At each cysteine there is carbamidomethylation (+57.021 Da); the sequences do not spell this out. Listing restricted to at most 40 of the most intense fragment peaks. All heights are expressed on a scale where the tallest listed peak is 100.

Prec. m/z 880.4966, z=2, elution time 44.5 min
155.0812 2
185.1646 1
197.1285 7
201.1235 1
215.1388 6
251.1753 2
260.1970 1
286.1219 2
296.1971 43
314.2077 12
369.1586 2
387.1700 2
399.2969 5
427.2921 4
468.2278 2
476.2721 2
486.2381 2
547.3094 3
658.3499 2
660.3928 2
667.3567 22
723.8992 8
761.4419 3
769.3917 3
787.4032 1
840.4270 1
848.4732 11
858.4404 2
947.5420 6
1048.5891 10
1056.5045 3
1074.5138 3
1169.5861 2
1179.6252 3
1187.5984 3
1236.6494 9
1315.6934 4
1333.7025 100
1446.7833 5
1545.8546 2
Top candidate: LTVLPGMTVSTIASELK (prob. 99%)
Modified residues: none
Elemental formula: C78H138N18O25S
Theoretical neutral mass: 1758.9801 Da
Error: -0.8 ppm
Explained intensity: 92%
Bond coverage: 13 of 16
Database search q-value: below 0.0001
Protein match: Endolytic murein transglycosylase (mltG, A0A0D8FXI7)
Residues: 109-125
Protein's organism: Ferrimicrobium acidiphilum
Stretches of unproven order: L1-T2, S14-E15, L16-K17
Annotation: [(260.1970, "y2"), (476.2721, "y4"), (547.3094, "y5"), (660.3928, "y6"), (761.4419, "y7"), (848.4732, "y8"), (947.5420, "y9"), (1048.5891, "y10"), (1179.6252, "y11"), (1236.6494, "y12"), (1333.7025, "y13"), (667.3567, "y13(2+)"), (1446.7833, "y14"), (723.8992, "y14(2+)"), (1545.8546, "y15"), (215.1388, "b2"), (314.2077, "b3"), (427.2921, "b4"), (1315.6934, "y13-18"), (658.3499, "y13-18(2+)"), (197.1285, "b2-18"), (296.1971, "b3-18"), (399.2969, "a4"), (155.0812, "int. PG"), (201.1235, "int. TV"), (286.1219, "int. PGM"), (387.1700, "int. PGMT"), (486.2381, "int. PGMTV")]

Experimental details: The sample comes from Ferrimicrobium acidiphilum DSM 19497. Recorded for this sample: strain: DSM 19497; material: cells. Digestion: trypsin. The spectra come from Orbitrap Fusion, and fragmentation was by HCD.